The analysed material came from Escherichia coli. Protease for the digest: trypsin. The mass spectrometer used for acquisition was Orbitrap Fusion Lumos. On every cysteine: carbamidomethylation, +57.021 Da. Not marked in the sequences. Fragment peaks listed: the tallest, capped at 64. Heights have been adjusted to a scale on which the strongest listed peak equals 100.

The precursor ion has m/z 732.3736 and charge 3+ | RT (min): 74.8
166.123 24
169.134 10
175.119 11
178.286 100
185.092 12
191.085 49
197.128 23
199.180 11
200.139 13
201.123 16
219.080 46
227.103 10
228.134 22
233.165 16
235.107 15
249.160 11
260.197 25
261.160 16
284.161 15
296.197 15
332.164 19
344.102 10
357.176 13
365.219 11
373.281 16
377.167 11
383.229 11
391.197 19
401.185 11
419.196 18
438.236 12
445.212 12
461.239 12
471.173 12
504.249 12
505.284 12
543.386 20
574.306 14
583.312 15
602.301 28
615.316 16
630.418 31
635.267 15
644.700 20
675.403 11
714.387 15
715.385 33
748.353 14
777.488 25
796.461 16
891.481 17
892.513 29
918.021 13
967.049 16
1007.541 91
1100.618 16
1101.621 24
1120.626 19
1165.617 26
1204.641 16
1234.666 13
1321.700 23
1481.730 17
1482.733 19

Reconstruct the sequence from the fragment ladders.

In neutral form, the 3+ precursor at m/z 732.3736 has a mass of 2194.099 Da.

In the y series, reading runs from the C-terminus and begins at water plus a proton (19.018):
y2 260.197: +241.179 = a gap (could be K + L/I, in either order)
y3 373.281: +113.084 = L/I
y5 543.386: +170.105 = a gap (could be A + V, or G + L/I, in either order)
y6 630.418: +87.032 = S
y7 777.488: +147.070 = F
y8 892.513: +115.025 = D
y9 1007.541: +115.028 = D
y10 1120.626: +113.085 = L/I
y11 1234.666: +114.040 = N
y12 1321.700: +87.034 = S
y13 1481.730: +160.030 = C(+57.02)
From the last y ion to the intact peptide (MH+): 713.38 = residues left unassigned

Here is the b series, read from the N-terminus and starting from a proton (1.007):
b2 219.080: +218.073 = a gap (could be A + M(+15.99), or M + S, in either order)
b3 332.164: +113.084 = L/I
b4 419.196: +87.032 = S
b6 615.316: +196.120 = a gap (could be P + V, in either order)
b7 714.387: +99.071 = V

The steps fix {218.073}LS{196.120}VCSNLDDFS{170.105}L{241.179}, where a mass stands for residues that they leave open. Each L may be isoleucine.

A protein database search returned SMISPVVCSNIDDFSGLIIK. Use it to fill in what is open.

The gap of 218.073 is SM, calculated 218.073.
The gap of 196.120 is PV, calculated 196.121.
The gap of 170.105 is GL, calculated 170.106.
The gap of 241.179 is IK, calculated 241.179.
The whole peptide comes to 2194.101 Da, against 2194.099 measured.

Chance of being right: 99%
Interpreted peaks: 191.09 [a2], 219.08 [b2], 260.20 [y2], 284.16 [internal SPV], 296.20 [internal PVV], 332.16 [b3], 373.28 [y3], 383.23 [internal SPVV], 401.19 [b4-H2O], 419.20 [b4], 543.39 [y5], 615.32 [b6], 630.42 [y6], 714.39 [b7], 777.49 [y7], 892.51 [y8], 1007.54 [y9], 1120.63 [y10], 1234.67 [y11], 1321.70 [y12], 1481.73 [y13], 1482.73 [y13 13C]